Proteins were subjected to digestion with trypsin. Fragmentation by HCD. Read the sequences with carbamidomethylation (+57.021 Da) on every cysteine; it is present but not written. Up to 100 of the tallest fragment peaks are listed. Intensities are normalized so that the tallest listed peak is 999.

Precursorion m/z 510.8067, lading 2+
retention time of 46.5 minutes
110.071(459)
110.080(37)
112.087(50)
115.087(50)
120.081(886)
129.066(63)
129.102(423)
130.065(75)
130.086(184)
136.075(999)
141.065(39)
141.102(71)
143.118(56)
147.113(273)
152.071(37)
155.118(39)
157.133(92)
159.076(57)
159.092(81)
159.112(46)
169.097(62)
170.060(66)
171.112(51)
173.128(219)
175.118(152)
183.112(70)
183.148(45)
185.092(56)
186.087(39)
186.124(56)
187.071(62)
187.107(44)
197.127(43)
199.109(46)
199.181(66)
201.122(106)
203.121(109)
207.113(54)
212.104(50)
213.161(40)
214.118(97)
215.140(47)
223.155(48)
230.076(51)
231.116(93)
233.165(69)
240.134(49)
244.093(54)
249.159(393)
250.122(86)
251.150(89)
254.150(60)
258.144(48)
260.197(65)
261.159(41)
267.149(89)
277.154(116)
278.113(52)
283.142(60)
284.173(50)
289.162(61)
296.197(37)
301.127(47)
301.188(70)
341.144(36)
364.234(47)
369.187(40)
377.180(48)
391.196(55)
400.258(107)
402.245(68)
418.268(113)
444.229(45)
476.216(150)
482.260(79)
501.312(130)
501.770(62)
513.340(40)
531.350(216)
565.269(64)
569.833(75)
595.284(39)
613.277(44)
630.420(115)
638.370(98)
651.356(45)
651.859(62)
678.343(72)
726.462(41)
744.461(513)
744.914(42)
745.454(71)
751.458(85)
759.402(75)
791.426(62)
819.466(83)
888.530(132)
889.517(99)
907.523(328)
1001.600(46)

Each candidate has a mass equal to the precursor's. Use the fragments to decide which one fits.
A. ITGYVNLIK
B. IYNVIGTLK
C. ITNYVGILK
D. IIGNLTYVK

B fits best. Matched b and y fragment ions: 4 for A, 9 for B, 4 for C and 2 for D.

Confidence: 99%
Peak identities: 129.102 y1-H2O; 130.086 y1-NH3; 136.075 Imm-Y; 147.113 y1; 201.122 y4-NH3 2+; 249.159 a2; 260.197 y2; 277.154 b2; 377.180 int(YNV); 391.196 b3; 400.258 y4-H2O; 418.268 y4; 513.340 y5-H2O; 531.350 y5; 630.420 y6; 744.461 y7; 889.517 y8-H2O; 907.523 y8